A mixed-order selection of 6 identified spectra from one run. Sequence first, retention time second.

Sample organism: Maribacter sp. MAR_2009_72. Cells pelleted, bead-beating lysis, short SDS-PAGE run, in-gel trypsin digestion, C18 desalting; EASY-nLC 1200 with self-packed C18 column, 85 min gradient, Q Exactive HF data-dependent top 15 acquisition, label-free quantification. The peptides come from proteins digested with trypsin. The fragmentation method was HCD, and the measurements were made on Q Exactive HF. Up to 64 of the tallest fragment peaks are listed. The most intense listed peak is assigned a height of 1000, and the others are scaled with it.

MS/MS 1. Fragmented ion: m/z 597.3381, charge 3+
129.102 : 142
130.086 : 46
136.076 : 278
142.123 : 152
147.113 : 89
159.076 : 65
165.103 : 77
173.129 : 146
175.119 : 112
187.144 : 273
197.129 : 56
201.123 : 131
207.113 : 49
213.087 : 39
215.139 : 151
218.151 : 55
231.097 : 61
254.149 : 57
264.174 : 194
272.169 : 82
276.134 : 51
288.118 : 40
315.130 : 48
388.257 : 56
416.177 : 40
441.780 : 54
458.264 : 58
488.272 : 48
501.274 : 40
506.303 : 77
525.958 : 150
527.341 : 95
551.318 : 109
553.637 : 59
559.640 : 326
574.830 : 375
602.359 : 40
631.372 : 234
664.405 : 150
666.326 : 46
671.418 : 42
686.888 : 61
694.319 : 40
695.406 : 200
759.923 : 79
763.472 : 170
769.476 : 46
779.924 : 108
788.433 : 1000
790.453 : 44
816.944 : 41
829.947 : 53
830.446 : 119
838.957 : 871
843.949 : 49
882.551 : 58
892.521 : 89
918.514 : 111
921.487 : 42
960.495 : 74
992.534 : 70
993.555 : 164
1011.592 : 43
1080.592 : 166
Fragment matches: y1+ +R 175.119, y2+ +P 272.169, y4+ +VR 527.341, y4++ 264.174, y7+ +ILE 882.551, y7++ 441.780, y8+ +E 1011.592, y8++ 506.303, y9++ +H 574.830, y10++ +L 631.372, y11++ +Q 695.406, y13++ +GE 788.433, y13+++ 525.958, y14++ +T 838.957, y14+++ 559.640, b2+ +IT 215.139, b13++ 759.923, y11-NH3++ 686.888, y13-NH3++ 779.924, y14-H2O++ 829.947, y14-NH3++ 830.446, b2-H2O+ 197.129, b3-H2O+ 254.149, a2+ 187.144, internal-TG 159.076, internal-TGE 288.118, internal-GEQ 315.130, internal-TGEQ 416.177
Candidate sequences: {"ITGEQLHEILEVRPR": "secure, 99%"}
RT (min): 50.6

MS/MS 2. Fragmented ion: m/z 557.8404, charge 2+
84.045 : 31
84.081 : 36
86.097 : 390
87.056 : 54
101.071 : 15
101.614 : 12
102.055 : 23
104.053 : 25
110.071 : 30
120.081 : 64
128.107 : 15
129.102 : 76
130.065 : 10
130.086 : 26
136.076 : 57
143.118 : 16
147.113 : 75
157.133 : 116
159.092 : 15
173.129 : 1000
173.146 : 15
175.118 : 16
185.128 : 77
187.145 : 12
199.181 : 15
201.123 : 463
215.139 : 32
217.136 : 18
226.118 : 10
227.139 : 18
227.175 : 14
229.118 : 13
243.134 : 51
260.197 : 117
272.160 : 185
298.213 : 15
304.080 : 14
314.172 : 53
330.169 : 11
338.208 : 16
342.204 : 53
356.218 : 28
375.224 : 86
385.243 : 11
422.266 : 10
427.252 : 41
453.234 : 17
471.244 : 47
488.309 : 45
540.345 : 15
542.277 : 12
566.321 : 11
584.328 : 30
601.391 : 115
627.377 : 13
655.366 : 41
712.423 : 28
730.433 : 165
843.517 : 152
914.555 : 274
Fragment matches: y1+ +K 147.113, y2+ +L 260.197, y3+ +D 375.224, y4+ +L 488.309, y5+ +L 601.391, y6+ +E 730.433, y7+ +L 843.517, y7++ 422.266, y8+ +A 914.555, b2+ +SL 201.123, b3+ +A 272.160, b4+ +L 385.243, b6+ +EL 627.377, y1-H2O+ 129.102, y1-NH3+ 130.086, y6-H2O+ 712.423, a2+ 173.129, internal-LA-CO 157.133, internal-LA 185.128, internal-LL-CO 199.181, internal-LE-CO 215.139, internal-LL 227.175, internal-LD 229.118, internal-LE 243.134, internal-LAL 298.213, internal-ALE 314.172, internal-LEL-H2O 338.208, internal-LLD 342.204, internal-LEL 356.218, internal-LALE 427.252, internal-ELLD 471.244, imm. E-H2O 84.045, imm. K-NH3 84.081, imm. L/I 86.097, imm. E 102.055
Candidate sequences: {"SLALELLDLK": "secure, 99%"}
RT (min): 71.0

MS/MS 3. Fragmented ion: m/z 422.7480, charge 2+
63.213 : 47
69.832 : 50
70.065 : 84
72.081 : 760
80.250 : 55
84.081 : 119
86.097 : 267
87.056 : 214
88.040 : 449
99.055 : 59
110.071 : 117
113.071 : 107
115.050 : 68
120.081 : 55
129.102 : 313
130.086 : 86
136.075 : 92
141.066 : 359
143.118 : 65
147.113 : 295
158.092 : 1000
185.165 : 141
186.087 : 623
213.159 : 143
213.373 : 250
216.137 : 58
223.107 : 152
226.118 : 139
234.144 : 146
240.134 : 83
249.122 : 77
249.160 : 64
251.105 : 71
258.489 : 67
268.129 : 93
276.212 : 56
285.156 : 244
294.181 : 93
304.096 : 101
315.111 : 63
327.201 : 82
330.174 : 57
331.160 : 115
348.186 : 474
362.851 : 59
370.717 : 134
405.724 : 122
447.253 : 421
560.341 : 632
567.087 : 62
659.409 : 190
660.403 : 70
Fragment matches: y1+ +K 147.113, y2+ +S 234.144, y3+ +N 348.186, y4+ +V 447.253, y5+ +L 560.341, y6+ +V 659.409, b2+ +NA 186.087, b3+ +V 285.156, y1-H2O+ 129.102, y1-NH3+ 130.086, y2-H2O+ 216.137, y3-H2O+ 330.174, y3-NH3+ 331.160, b3-NH3+ 268.129, a1+ 87.056, a2+ 158.092, internal-VL-CO 185.165, internal-VL 213.159, internal-LVN 327.201, imm. V 72.081, imm. K-NH3 84.081, imm. L/I 86.097
Candidate sequences: {"NAVLVNSK": "secure, 99%"}
RT (min): 16.6

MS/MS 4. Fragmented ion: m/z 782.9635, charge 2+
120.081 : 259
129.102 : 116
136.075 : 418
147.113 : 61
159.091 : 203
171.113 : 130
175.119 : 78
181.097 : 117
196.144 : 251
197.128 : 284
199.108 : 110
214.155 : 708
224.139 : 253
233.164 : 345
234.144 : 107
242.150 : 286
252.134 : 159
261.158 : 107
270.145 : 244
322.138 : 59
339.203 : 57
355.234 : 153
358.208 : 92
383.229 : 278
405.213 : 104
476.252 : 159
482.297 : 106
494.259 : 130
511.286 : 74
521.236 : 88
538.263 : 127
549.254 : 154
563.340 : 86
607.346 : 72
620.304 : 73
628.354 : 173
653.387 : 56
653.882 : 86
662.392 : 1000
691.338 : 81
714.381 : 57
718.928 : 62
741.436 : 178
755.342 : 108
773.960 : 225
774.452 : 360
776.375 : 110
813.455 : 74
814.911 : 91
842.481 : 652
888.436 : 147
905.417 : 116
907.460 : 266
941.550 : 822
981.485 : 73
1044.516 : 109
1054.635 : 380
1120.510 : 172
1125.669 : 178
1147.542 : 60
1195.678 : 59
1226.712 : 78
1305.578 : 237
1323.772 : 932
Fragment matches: y1+ +K 147.113, y2+ +N 261.158, y3+ +P 358.208, y5+ +NR 628.354, y6+ +I 741.436, y7+ +T 842.481, y8+ +V 941.550, y9+ +I 1054.635, y10+ +A 1125.669, y10++ 563.340, y11+ +T 1226.712, y12+ +P 1323.772, y12++ 662.392, y13++ +L 718.928, b2+ +QL 242.150, b3+ +P 339.203, b5+ +TA 511.286, y1-H2O+ 129.102, y12-H2O++ 653.387, y12-NH3++ 653.882, b2-H2O+ 224.139, b5-NH3+ 494.259, b6-NH3+ 607.346, a2+ 214.155, p-H2O++ 773.960, p-NH3++ 774.452, internal-PT-CO 171.113, internal-PT-H2O 181.097, internal-PT 199.108, internal-PTA-H2O 252.134, internal-PTA 270.145, internal-LPTA 383.229, internal-PTAIV 482.297
Candidate sequences: {"QLPTAIVTINRPNK": "secure, 99%"}
RT (min): 38.7

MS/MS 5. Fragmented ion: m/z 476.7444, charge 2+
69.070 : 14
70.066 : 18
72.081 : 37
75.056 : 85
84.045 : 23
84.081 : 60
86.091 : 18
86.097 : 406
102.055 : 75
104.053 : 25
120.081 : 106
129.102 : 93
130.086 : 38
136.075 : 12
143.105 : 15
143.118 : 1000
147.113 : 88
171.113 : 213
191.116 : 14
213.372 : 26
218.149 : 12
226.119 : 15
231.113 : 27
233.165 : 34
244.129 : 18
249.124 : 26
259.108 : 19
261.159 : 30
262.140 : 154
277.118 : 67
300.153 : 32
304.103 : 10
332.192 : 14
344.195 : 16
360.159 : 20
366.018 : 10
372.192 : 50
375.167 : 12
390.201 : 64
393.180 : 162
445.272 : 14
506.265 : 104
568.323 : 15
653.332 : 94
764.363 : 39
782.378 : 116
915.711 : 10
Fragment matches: y1+ +K 147.113, y2+ +D 262.140, y3+ +M 393.180, y4+ +L 506.265, y5+ +F 653.332, y6+ +E 782.378, b2+ +GI 171.113, b3+ +E 300.153, y1-H2O+ 129.102, y1-NH3+ 130.086, y2-H2O+ 244.129, y3-H2O+ 375.167, y6-H2O+ 764.363, a2+ 143.118, internal-FL-CO 233.165, internal-EF-CO 249.124, internal-EF-H2O 259.108, internal-FL 261.159, internal-EF 277.118, internal-LMD 360.159, internal-IEF-H2O 372.192, internal-IEF 390.201, imm. E-H2O 84.045, imm. K-NH3 84.081, imm. L/I 86.097, imm. E 102.055, imm. M 104.053, imm. F 120.081
Candidate sequences: {"GIEFLMDK": "secure, 99%"}
RT (min): 57.0

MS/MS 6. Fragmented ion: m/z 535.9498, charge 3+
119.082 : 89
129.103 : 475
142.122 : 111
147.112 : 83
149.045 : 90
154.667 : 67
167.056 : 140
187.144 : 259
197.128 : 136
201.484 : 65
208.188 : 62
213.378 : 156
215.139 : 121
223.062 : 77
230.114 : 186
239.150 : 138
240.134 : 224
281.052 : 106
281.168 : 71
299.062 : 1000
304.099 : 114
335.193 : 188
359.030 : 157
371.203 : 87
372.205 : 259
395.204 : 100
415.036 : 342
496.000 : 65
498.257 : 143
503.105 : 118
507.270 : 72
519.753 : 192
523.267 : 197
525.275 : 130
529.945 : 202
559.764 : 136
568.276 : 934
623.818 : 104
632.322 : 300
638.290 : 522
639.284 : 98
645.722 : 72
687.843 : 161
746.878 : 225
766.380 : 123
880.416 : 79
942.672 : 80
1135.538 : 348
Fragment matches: y3+ +YGR 395.204, y4+ +Q 523.267, y5+ +D 638.290, y6+ +K 766.380, y7+ +N 880.416, y9++ +SA 519.753, y10+ +P 1135.538, y10++ 568.276, y11++ +K 632.322, y13++ +TQ 746.878, y13+++ 498.257, b2+ +LT 215.139, b12++ 687.843, y10-NH3++ 559.764, y11-NH3++ 623.818, b2-H2O+ 197.128, a2+ 187.144, p-H2O+++ 529.945, internal-TQ 230.114
Candidate sequences: {"LTQKPSANKDQYGR": "secure, 99%"}
RT (min): 11.5